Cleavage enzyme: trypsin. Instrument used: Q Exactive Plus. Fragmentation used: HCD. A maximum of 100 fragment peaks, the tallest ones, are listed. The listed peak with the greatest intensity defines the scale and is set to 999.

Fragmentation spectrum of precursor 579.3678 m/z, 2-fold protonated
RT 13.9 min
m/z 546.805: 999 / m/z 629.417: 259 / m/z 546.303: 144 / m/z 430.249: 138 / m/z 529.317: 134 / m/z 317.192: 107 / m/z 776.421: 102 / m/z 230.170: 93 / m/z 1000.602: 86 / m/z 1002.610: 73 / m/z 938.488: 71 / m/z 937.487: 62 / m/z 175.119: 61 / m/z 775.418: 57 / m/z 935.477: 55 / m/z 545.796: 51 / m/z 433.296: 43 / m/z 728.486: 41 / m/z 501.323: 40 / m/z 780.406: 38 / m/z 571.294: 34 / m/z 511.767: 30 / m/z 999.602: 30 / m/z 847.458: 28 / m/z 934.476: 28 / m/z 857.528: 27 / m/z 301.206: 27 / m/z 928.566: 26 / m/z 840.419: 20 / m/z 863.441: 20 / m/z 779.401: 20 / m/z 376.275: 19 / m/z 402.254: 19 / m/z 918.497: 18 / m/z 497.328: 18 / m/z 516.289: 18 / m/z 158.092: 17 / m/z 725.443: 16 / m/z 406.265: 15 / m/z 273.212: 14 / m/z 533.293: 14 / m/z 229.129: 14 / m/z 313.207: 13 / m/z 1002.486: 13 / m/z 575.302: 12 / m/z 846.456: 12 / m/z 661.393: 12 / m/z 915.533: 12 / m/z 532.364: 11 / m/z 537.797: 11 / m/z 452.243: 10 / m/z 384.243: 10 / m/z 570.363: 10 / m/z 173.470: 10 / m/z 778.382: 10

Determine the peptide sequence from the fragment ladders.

Since the precursor at m/z 579.3678 has charge 2+, its neutral mass is 1156.721 Da.

From the C-terminus, the y series, with water plus one proton (19.018) as its origin:
y1 376.275: +357.257 = K(+229.16)
y2 433.296: +57.021 = G
y3 532.364: +99.068 = V
y4 629.417: +97.053 = P
y5 728.486: +99.069 = V
y6 857.528: +129.042 = E
Step from the last y ion to MH+: 300.20 = A with the terminal +229.16

Reading the b ions from the N-terminus, with a proton (1.007) as the start:
b1 301.206: +300.199 = A with the terminal +229.16
b2 430.249: +129.043 = E
b3 529.317: +99.068 = V
b5 725.443: +196.126 = perhaps P + V (order unknown)
End of the b ladder to MH+ - H2O: 414.27 = perhaps G + K(+229.16) (order unknown)

The peptide [+229.1629]-AEVPVGK[+229.1629] is the match, with a theoretical mass of 1156.722 Da.

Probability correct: 99%
Annotation: 230.170: intact tag, 273.212: a1, 301.206: b1, 376.275: y1, 402.254: a2, 430.249: b2, 433.296: y2, 501.323: a3, 529.317: b3, 532.364: y3, 570.363: precursor-H2O++, 629.417: y4, 725.443: b5, 728.486: y5, 857.528: y6